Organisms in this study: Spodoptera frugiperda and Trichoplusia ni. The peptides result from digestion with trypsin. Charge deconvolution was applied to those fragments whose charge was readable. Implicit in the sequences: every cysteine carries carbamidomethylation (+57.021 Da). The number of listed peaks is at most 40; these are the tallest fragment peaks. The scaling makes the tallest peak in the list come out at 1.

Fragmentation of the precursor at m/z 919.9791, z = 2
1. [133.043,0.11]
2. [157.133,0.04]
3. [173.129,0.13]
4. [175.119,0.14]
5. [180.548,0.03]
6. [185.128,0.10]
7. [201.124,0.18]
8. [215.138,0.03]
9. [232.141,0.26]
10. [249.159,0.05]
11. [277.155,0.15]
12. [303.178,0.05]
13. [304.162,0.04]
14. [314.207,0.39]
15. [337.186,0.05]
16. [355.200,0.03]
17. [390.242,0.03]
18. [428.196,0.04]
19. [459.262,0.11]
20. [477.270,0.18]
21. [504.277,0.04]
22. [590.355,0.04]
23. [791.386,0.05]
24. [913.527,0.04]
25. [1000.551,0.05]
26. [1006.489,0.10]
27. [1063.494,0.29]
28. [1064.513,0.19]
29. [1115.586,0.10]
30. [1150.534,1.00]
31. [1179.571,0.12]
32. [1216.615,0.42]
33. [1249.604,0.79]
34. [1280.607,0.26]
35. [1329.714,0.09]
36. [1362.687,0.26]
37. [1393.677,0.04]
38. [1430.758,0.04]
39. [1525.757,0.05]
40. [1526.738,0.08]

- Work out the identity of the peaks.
  - y12, 1150.534
- y13, 1249.604
- b3, 314.207
- y11, 1063.494
- y14, 1362.687
- b2, 201.124
- b4, 477.270
- int. IY, 277.155
- y1, 175.119
- a2, 173.129
- b4-H2O, 459.262
- y10, 1006.489
- int. IY-CO, 249.159
- y7, 791.386
- y15, 1525.757
- y2, 304.162
- y4, 504.277
- b5, 590.355
- int. IIY, 390.242

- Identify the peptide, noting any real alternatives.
  SIIYIVSGSGAGTETVER (prob. 0.99)

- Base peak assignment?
  The peak at m/z 1150.534 is assigned to y12, which represents the last 12 residues (SGSGAGTETVER), charge 1+.

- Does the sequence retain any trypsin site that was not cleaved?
  None.

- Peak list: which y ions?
  y1, y2, y4, y7, y10, y11, y12, y13, y14 and y15.